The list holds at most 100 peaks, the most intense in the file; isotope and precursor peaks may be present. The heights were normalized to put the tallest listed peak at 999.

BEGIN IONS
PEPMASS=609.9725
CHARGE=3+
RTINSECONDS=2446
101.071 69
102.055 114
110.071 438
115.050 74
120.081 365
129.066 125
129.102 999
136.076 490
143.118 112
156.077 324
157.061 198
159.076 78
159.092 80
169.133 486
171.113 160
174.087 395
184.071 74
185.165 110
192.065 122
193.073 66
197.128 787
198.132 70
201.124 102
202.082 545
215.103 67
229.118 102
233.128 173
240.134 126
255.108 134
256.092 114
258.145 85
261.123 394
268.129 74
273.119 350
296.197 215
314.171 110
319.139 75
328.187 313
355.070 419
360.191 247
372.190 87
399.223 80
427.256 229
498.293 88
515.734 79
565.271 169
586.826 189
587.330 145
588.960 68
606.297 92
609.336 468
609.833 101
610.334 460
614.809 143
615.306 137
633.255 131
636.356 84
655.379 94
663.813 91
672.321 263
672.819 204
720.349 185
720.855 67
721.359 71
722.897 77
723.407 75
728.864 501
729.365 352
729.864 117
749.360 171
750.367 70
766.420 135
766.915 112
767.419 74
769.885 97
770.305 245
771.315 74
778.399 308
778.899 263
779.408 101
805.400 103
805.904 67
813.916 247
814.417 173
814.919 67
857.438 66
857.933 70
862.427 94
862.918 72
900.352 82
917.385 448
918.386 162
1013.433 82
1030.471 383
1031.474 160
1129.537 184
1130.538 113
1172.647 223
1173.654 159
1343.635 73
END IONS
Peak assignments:
immonium H: 110.07
y1-18: 115.05
immonium F: 120.08
int(AV-28): 143.12
int(SA): 159.08
int(AV): 171.11
a2: 174.09
b2-18: 184.07
int(LD-28): 201.12
b2: 202.08
int(DV): 215.10
int(LD): 229.12
int(SAV-18): 240.13
b3-18: 255.11
b3-17: 256.09
int(SAV): 258.15
b3: 273.12
int(DVV): 314.17
int(VLD): 328.19
b4: 372.19
int(AVLD): 399.22
int(VLDV): 427.26
y8^2+: 515.73
y9^2+: 565.27
y10-17^2+: 606.30
y10^2+: 614.81
y10^2+ M+1: 615.31
y5: 633.26
y11-17^2+: 663.81
y11^2+: 672.32
y11^2+ M+1: 672.82
y12-17^2+: 720.35
y12-17^2+ M+1: 720.86
y12-17^2+ M+2: 721.36
y12^2+: 728.86
y12^2+ M+1: 729.37
y12^2+ M+2: 729.86
y13-17^2+: 769.89
y13^2+: 778.40
y13^2+ M+1: 778.90
y14-17^2+: 805.40
y14-17^2+ M+1: 805.90
y14^2+: 813.92
y14^2+ M+1: 814.42
y14^2+ M+2: 814.92
y15^2+: 857.44
y15^2+ M+1: 857.93
y7-17: 900.35
y7: 917.39
y7 M+1: 918.39
y8-17: 1013.43
y8: 1030.47
y8 M+1: 1031.47
y9: 1129.54
y9 M+1: 1130.54
y11: 1343.64
Sequence: NSAVLDVVIFHRDDNN
How sure: high
Elemental formula: C78H122N24O27
Monoisotopic mass: 1826.8911 Da
Precursor error: +2.5 ppm
Share of listed intensity explained: 52%
Organism: Diaphorina citri
Stretches of unproven order: F10-H11, R12-N16
Likely co-fragmented peptide: PVVPYVPVVKPVAYYH, charge 3, m/z 609.68; its peaks: y1 156.08, b2 197.13, b3 296.20, y2 319.14, b6 655.38, y6 749.36, y10 1172.65

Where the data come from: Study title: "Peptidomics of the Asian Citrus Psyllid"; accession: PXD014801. Organism: Diaphorina citri. Protease digestion: not performed. The measurements were made on Orbitrap Fusion Lumos.